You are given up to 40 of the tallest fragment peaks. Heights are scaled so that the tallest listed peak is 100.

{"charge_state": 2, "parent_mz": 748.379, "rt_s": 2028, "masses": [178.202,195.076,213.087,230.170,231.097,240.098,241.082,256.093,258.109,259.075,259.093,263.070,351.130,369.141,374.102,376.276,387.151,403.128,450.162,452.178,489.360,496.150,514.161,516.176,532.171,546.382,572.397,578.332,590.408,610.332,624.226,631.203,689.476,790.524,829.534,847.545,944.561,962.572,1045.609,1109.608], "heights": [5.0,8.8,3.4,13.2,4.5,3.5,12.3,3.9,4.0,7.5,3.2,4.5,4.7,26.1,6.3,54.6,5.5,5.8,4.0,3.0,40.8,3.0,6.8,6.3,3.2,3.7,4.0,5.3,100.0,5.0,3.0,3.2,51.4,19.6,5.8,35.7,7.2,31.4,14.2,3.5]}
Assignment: EEQM[+15.9949]DGTVTLK[+229.1629] (confident, 99%)
PTMs: oxidation on M4 and a TMT 6/10/11-plex tag on K11; Share of listed intensity explained: 86%; Backbone bonds with an ion: 9 of 10; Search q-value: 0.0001; From protein: DNA damage-binding protein 1 (Ddb1, Q3U1J4); Residues: 288-298; Organism: Mus musculus; Precursor neutral mass: 1494.743 Da
Fragment matches:
y3	590.408
y1	376.276
y4	689.476
y2	489.360
y6	847.545
y7	962.572
b3-H2O	369.141
y5	790.524
y8-CH4SO	1045.609
tag ion	230.170
b2-H2O	241.082
y7-H2O	944.561
b4-H2O	516.176
y6-H2O	829.534
b3	387.151
y9-H2O^2	610.332
a2	231.097
internal-M[+15.9949]D	263.070
internal-EQ	258.109
y3-H2O	572.397
internal-EQ-H2O	240.098
y8	1109.608
b5-H2O	631.203
b2	259.093

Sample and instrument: This one is from Mus musculus. Sample conditions: run type: fraction series; material: liver; genotype: Hlcs floxed; time: 24 h fasted; tmt mix: eGFP-injected control and iCre-injected Hlcs liver knockout; fraction: 5. The digesting enzyme was trypsin. Spectra from Orbitrap Fusion Lumos, fragmentation method HCD.